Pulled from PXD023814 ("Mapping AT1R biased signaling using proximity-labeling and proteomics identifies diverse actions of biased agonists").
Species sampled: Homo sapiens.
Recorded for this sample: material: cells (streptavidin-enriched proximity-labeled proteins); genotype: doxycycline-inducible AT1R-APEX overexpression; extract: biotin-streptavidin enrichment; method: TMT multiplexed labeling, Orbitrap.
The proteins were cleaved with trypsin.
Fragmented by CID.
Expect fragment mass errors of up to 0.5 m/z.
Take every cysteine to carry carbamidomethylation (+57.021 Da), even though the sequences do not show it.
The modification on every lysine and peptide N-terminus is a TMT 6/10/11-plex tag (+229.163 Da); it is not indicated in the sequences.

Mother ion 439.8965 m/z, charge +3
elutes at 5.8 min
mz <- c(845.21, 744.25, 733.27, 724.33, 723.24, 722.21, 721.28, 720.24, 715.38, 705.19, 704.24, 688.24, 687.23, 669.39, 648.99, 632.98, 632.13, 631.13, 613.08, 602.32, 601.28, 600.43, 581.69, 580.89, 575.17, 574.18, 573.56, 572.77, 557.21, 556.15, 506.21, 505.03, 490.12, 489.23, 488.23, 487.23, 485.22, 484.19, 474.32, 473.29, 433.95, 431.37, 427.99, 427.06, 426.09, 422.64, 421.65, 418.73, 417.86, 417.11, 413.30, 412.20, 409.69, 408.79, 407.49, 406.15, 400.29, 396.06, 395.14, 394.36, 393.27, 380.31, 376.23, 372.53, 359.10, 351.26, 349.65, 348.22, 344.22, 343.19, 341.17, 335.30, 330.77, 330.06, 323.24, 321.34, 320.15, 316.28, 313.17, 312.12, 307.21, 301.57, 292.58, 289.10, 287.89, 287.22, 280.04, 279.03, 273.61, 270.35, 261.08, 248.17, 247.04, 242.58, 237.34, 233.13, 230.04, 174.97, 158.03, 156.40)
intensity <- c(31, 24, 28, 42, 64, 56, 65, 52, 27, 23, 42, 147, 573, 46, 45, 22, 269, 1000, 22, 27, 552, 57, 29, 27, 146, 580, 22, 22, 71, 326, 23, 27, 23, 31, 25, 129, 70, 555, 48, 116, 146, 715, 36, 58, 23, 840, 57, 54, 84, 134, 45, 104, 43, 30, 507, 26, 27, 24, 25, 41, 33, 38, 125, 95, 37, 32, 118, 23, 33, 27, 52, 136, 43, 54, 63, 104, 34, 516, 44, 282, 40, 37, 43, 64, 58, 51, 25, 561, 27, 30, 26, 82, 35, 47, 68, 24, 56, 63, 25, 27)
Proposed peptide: EQSIFGDHR
Reliability: 99%
Could also be: -
Calculated mass: 1316.6676 Da | Precursor mass error: +0.1 ppm | Cleavages seen: 8 of 8 | Protein: Drebrin (DBN1, Q16643) | Residues: 253-261 | Measured neutral mass: 1316.668 Da
Annotation: 631.13 [y(5)], 574.18 [b(3)], 687.23 [b(4)], 484.19 [y(4)], 316.28 [y(5)++], 312.12 [y(2)], 632.13 [y(5) M+1], 688.24 [b(4) M+1], 433.95 [precursor-H2O+++], 575.17 [b(3) M+1], 335.30 [b(4)-H2O++], 487.23 [b(2)], 372.53 [y(6)++], 417.86 [b(5)++], 485.22 [y(4) M+1], 174.97 [y(1)], 427.06 [y(3)], 359.10 [b(1)], 488.23 [b(2) M+1], 744.25 [y(6)]